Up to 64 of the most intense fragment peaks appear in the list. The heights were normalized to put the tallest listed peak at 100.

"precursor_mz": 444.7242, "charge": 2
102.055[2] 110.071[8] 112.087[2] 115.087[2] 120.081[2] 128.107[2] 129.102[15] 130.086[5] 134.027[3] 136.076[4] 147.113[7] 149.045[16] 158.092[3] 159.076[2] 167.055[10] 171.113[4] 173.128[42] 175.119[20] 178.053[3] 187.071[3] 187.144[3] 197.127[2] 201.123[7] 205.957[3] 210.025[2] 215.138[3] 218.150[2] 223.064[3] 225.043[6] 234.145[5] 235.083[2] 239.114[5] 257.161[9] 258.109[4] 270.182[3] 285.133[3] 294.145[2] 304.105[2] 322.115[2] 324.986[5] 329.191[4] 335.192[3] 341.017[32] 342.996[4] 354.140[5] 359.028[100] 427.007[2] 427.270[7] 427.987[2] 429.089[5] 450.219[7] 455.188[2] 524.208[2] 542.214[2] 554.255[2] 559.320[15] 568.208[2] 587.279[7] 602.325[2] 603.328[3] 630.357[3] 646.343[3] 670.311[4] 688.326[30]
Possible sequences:
* SITHDTSK, 99%
Elemental formula: C36H61N11O15 | Monoisotopic mass: 887.4349 Da | Error: -1.1 ppm | Explained intensity: 33% | Bonds covered: 6 of 7 | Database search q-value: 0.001 | Measured neutral mass: 887.434 Da | Cleavage: one end was not made by the enzyme
Fragment annotation: immonium H (110.071) | y1-H2O (129.102) | y1-NH3 (130.086) | y1 (147.113) | a2 (173.128) | b2 (201.123) | y2 (234.145) | y5-H2O^2 (285.133) | y5^2 (294.145) | y3 (335.192) | internal THD (354.140) | y4 (450.219) | internal THDT (455.188) | b5 (554.255) | y5 (587.279) | y6-H2O (670.311) | y6 (688.326)

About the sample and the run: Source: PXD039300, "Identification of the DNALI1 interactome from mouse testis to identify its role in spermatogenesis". Sample source (organism): Mus musculus. Experimental condition: material: testis; genotype: wild type; treatment: anti-DNALI1 immunoprecipitation; extract: anti-DNALI1 immunoprecipitate; method: Orbitrap Fusion HCD DDA. Digested with trypsin. Fragment peaks have been charge-reduced to 1+ wherever their charge could be determined.